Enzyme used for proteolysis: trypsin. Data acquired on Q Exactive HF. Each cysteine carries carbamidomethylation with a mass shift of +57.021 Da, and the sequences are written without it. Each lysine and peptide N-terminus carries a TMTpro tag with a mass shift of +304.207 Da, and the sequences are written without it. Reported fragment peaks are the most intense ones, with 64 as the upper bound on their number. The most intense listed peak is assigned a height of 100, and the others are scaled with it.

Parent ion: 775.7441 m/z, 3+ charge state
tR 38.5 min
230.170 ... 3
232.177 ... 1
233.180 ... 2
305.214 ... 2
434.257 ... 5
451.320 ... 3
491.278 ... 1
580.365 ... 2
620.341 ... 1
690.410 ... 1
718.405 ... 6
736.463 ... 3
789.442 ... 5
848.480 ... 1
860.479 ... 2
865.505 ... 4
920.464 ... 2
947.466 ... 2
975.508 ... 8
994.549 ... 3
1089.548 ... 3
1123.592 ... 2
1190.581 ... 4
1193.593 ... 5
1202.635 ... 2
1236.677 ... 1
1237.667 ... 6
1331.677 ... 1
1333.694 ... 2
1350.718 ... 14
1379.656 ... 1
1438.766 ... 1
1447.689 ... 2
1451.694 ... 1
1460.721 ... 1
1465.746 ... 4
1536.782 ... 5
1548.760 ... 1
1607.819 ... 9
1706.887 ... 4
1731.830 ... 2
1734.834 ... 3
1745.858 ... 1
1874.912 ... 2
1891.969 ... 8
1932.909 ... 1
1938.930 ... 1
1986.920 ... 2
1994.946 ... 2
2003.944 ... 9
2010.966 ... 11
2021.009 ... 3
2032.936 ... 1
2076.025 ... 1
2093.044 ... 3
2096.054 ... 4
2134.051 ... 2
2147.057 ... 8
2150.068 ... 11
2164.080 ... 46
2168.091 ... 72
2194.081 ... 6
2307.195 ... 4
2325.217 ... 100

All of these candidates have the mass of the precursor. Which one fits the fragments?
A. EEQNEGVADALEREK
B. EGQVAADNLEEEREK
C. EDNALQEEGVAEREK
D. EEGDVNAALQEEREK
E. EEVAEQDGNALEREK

Answer: B

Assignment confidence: 99%
Ion assignments: [(305.214, "cleaved tag"), (434.257, "b1"), (451.320, "y1"), (491.278, "b2"), (580.365, "y2"), (690.410, "a4"), (718.405, "b4"), (736.463, "y3"), (789.442, "b5"), (848.480, "y4-NH3"), (860.479, "b6"), (865.505, "y4"), (975.508, "b7"), (994.549, "y5"), (1089.548, "b8"), (1123.592, "y6"), (1202.635, "b9"), (1236.677, "y7"), (1331.677, "b10"), (1333.694, "y8-NH3"), (1350.718, "y8"), (1460.721, "b11"), (1465.746, "y9"), (1536.782, "y10"), (1607.819, "y11"), (1706.887, "y12"), (1745.858, "b13"), (1874.912, "b14"), (1891.969, "y14"), (2325.217, "p")]